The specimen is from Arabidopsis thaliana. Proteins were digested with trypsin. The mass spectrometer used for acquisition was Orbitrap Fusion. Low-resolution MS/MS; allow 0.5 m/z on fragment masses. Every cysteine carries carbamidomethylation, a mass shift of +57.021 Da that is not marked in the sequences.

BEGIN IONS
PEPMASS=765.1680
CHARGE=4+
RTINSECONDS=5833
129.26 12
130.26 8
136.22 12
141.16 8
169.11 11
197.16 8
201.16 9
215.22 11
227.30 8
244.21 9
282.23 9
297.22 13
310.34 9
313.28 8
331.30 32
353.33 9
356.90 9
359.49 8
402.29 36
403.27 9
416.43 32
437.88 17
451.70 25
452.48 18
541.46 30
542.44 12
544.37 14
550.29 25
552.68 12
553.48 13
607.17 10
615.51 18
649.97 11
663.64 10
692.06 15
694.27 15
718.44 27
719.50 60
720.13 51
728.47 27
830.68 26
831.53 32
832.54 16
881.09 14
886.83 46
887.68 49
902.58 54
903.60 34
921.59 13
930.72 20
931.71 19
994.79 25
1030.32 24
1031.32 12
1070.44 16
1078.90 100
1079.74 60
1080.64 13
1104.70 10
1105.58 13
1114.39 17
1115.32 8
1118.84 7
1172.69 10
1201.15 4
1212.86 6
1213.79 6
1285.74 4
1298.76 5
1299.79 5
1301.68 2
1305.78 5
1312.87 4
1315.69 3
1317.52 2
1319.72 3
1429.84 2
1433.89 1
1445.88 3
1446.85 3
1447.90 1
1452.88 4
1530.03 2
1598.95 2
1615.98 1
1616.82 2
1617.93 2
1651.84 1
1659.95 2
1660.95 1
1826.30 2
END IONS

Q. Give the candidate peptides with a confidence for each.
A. GAGHQVPALAPAQSLTLFSHFISSVPLPSK
Probability correct: 0.98
Other possibilities: none

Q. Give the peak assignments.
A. 129.26 b2 or y1-18, 313.28 y3-18, 331.30 y3, 416.43 b9^2, 451.70 b10^2, 541.46 y5, 542.44 y5 isotope, 550.29 b6, 649.97 y12^2, 663.64 y18^3, 718.44 b8, 719.50 y20^3, 830.68 y15^2, 831.53 b9, 832.54 b9 isotope, 886.83 y16^2, 902.58 b10, 903.60 b10 isotope, 921.59 y17-18^2, 930.72 y17^2, 994.79 y18^2, 1030.32 y19^2, 1078.90 y20^2, 1114.39 y21^2, 1285.74 b14, 1298.76 y12, 1299.79 y12 isotope, 1445.88 y13, 1659.95 y15, 1660.95 y15 isotope

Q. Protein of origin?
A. Serine carboxypeptidase-like 35 (SCPL35, Q9LEY1), residues 449 to 478 (other genes whose proteins hold it: 3).

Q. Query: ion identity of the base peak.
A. The ion y20^2 gives the peak at m/z 1078.90; it corresponds to the last 20 residues (PAQSLTLFSHFISSVPLPSK), charge 2+.

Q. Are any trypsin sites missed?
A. No site was missed.

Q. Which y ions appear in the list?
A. y3, y5, y12, y13, y15, y16, y17, y18, y19, y20 and y21.